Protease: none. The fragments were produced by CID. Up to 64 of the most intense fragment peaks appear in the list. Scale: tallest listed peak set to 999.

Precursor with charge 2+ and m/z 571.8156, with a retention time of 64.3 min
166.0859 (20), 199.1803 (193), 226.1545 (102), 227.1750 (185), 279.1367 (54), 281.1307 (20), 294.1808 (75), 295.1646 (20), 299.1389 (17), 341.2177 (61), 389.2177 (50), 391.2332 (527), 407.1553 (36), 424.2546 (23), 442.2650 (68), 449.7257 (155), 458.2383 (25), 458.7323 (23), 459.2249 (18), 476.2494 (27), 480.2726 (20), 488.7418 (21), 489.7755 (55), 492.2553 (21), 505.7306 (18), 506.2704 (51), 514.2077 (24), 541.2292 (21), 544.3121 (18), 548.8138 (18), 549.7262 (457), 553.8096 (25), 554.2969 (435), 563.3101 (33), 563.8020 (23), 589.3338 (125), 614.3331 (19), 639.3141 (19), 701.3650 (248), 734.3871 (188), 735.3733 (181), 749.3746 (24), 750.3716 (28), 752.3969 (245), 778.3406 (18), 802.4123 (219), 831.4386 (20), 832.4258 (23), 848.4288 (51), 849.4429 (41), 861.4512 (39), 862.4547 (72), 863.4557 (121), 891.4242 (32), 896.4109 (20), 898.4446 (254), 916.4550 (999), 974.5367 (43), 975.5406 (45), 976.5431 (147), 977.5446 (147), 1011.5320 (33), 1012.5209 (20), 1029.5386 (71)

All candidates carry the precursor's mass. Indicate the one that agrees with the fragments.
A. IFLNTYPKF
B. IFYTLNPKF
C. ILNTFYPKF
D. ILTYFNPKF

Best fit: C

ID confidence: very high, 99%
Identified fragments:
m/z 166.0859: y1 +F
m/z 294.1808: y2 +K
m/z 391.2332: y3 +P
m/z 554.2969: y4 +Y
m/z 701.3650: y5 +F
m/z 802.4123: y6 +T
m/z 916.4550: y7 +N
m/z 458.7323: y7^2+
m/z 1029.5386: y8 +L
m/z 227.1750: b2 +IL
m/z 341.2177: b3 +N
m/z 442.2650: b4 +T
m/z 589.3338: b5 +F
m/z 752.3969: b6 +Y
m/z 849.4429: b7 +P
m/z 977.5446: b8 +K
m/z 898.4446: y7-18
m/z 449.7257: y7-18^2+
m/z 1011.5320: y8-18
m/z 1012.5209: y8-17
m/z 506.2704: y8-18^2+
m/z 424.2546: b4-18
m/z 734.3871: b6-18
m/z 735.3733: b6-17
m/z 831.4386: b7-18
m/z 832.4258: b7-17
m/z 480.2726: b8-18^2+
m/z 199.1803: a2
m/z 226.1545: int PK
m/z 389.2177: int YPK
m/z 476.2494: int LNTF